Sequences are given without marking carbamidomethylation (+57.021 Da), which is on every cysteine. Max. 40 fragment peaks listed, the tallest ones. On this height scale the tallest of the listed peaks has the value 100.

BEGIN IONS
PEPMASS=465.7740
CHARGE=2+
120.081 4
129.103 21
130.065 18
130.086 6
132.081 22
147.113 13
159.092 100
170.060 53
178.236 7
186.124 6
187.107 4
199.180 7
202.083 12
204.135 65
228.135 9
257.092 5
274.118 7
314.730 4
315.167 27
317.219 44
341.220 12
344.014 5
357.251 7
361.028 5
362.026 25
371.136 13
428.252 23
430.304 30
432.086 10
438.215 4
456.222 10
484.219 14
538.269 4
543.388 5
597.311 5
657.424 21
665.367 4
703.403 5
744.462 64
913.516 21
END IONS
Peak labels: 147.113 [y(1) +K] | 204.135 [y(2) +G] | 317.219 [y(3) +I] | 430.304 [y(4) +L] | 543.388 [y(5) +I] | 657.424 [y(6) +N] | 744.462 [y(7) +S] | 274.118 [b(2) +WS] | 129.103 [y(1)-H2O] | 130.086 [y(1)-NH3] | 186.124 [y(2)-H2O] | 187.107 [y(2)-NH3] | 371.136 [b(3)-NH3] | 484.219 [b(4)-NH3] | 202.083 [int(SN)] | 228.135 [int(NI)] | 315.167 [int(SNI)] | 341.220 [int(NIL)] | 428.252 [int(SNIL)] | 159.092 [Imm-W]
Putative IDs: {"WSNILIGK": "99%"}
Mods: none; Error: -0.0 ppm; Explained intensity: 69%; Backbone bonds with an ion: 7 of 7; Source protein: Mitochondrial inner membrane protease ATP23 (LOC113491678, A0A7E5V8G6); Protein positions: 49-56; Protein's organism: Trichoplusia ni; Residues the ladder does not order: none

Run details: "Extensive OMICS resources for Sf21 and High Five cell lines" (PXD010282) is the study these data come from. The study covers Spodoptera frugiperda and Trichoplusia ni. Proteins were digested with trypsin. Processing: isotope clusters collapsed and converted to charge 1; other peaks left as measured.